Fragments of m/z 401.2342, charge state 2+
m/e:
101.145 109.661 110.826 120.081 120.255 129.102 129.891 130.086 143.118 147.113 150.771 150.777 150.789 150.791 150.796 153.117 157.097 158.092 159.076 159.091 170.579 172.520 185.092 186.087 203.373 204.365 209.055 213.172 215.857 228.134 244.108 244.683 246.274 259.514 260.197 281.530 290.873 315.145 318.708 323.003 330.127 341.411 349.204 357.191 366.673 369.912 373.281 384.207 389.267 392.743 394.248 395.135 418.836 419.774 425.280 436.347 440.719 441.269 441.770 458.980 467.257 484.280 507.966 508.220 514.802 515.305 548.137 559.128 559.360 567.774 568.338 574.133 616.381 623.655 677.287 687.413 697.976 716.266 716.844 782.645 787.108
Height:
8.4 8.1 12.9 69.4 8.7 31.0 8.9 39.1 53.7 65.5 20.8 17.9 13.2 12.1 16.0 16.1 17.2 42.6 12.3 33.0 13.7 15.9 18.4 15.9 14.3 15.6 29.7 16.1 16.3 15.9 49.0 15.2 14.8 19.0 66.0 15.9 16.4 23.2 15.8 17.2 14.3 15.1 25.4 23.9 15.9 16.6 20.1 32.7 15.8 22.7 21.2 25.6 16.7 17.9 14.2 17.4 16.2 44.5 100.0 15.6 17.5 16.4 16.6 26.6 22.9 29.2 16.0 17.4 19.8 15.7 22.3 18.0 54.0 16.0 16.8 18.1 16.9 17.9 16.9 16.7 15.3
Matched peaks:
- y1-H2O+, 129.102
- y1-NH3+, 130.086
- y1+, 147.113
- a2+, 158.092
- imm(W), 159.091
- b2+, 186.087
- y2+, 260.197
- int. AGW, 315.145
- int. GWL, 357.191
- y3+, 373.281
- y4+, 559.360
- y5+, 616.381
- y6+, 687.413
Rank 1: NAGWLIK
Confidence: 99%
Other candidates: none close
Modified residues: none
Theoretical neutral mass: 800.4545 Da
Error: -0.8 ppm
Matched intensity: 24%
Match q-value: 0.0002
Source protein: TIP41-like protein (CHLRE_17g734150v5, A0A2K3CR83)
Precursor neutral mass: 800.454 Da

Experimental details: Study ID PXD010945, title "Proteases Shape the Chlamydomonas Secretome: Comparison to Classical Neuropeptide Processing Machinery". Material from Chlamydomonas reinhardtii was analysed. Peptides were generated by digestion with trypsin. The mass spectrometer used for acquisition was Orbitrap Fusion.